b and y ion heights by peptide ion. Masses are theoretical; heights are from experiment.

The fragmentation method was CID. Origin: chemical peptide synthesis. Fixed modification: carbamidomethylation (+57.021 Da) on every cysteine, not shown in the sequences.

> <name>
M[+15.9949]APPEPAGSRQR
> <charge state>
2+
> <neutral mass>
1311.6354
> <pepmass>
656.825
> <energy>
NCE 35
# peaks
(386.215 2942) y7++
(542.228 1177) b5
(547.789 10000) y10++
(583.307 588) y11++
(771.422 3530) y7

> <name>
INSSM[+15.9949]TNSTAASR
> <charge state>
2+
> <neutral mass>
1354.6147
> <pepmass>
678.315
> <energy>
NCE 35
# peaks
(228.134 1000) b2
(262.151 3000) y2
(315.166 1000) b3
(333.188 2000) y3
(404.225 3000) y4
(477.719 2000) y9++
(505.273 3999) y5
(521.235 2000) y10++
(549.234 2000) b5
(564.751 10000) y11++
(621.773 7998) y12++
(650.281 7998) b6
(706.348 2000) y7
(764.324 3000) b7
(807.396 7002) y8
(851.356 2000) b8
(954.431 5000) y9
(1023.441 2000) b10
(1041.463 2000) y10
(1094.478 3000) b11
(1128.495 2000) y11
(1242.538 1000) y12

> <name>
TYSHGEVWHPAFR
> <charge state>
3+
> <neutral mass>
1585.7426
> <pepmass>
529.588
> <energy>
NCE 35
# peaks
(245.642 700) y4++
(265.118 600) b2
(314.172 800) y5++
(322.187 200) y2
(352.150 200) b3
(393.224 300) y3
(407.211 300) y6++
(456.746 900) y7++
(480.714 100) b8++
(489.209 400) b4
(490.277 8901) y4
(521.267 200) y8++
(549.244 4700) b9++
(618.307 3000) y10++
(627.336 1000) y5
(661.823 10000) y11++
(675.273 400) b6
(743.355 300) y12++
(774.342 500) b7
(813.415 500) y6
(912.484 200) y7
(960.421 900) b8
(1097.480 200) b9
(1098.548 400) y9

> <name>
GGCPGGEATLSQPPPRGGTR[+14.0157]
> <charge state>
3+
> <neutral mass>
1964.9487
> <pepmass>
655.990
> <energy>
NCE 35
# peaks
(275.081 900) b3
(377.720 100) y7++
(426.246 1500) y8++
(429.155 100) b5
(486.177 200) b6
(490.275 300) y9++
(533.791 600) y10++
(590.333 300) y11++
(615.219 300) b7
(640.857 400) y12++
(676.376 1100) y13++
(686.256 100) b8
(740.897 200) y14++
(769.408 500) y15++
(787.304 100) b9
(797.918 400) y16++
(846.445 10000) y17++
(900.388 100) b10
(1115.479 300) b12